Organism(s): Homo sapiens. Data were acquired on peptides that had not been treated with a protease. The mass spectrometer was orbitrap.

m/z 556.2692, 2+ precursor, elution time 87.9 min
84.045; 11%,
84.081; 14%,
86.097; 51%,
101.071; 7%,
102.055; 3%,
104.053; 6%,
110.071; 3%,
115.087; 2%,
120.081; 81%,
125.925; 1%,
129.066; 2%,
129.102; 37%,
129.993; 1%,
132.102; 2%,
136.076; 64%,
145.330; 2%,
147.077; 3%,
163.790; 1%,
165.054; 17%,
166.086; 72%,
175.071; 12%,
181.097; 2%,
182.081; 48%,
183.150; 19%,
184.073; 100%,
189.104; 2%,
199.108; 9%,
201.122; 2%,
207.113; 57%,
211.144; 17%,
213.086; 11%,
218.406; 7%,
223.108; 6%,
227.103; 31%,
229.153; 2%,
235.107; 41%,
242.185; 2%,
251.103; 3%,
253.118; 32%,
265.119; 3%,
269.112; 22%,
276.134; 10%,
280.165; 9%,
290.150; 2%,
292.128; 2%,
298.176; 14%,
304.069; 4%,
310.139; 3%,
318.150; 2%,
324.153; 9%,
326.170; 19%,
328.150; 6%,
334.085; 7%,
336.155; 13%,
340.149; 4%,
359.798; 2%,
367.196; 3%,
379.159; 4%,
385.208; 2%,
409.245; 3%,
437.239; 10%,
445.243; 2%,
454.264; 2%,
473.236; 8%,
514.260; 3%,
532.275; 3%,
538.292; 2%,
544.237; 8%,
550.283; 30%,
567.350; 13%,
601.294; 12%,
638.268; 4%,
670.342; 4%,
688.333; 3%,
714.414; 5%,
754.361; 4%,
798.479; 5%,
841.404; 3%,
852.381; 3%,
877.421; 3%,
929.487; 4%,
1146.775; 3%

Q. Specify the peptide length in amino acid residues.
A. 10 amino acid residues.

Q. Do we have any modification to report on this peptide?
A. Modifications to report: none.

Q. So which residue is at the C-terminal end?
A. Phenylalanine, F.

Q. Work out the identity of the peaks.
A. {"imm(F)": 120.081, "y1": 166.086, "imm(Y)": 136.076, "a2": 207.113, "imm(L/I)": 86.097, "b2": 235.107, "y2": 253.118, "internal PE": 227.103, "y5": 550.283, "internal PL-28": 183.150, "internal PL": 211.144, "internal PLS": 298.176, "b3": 336.155, "internal SS": 175.071, "imm(E-18)": 84.045, "internal PEPL": 437.239, "internal TP": 199.108, "internal PLS-18": 280.165, "internal PEP": 324.153, "b5-18": 544.237, "internal TPE": 328.150, "y3": 340.149, "internal YT": 265.119, "y5-18": 532.275, "imm(E)": 102.055, "b8-18": 841.404, "internal TPE-18": 310.139, "internal SS-28": 147.077, "internal TP-18": 181.097, "internal PLSS": 385.208, "internal LS": 201.122}

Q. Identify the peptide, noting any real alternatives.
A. AYTPEPLSSF (99%)

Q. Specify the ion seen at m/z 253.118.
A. m/z: 253.118 | Ion: y2 | Description: the last 2 residues (SF), charge 1+

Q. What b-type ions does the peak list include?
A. b2 and b3.

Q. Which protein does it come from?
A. Transmembrane protein 164 (TMEM164, Q5U3C3), residues 197 to 206.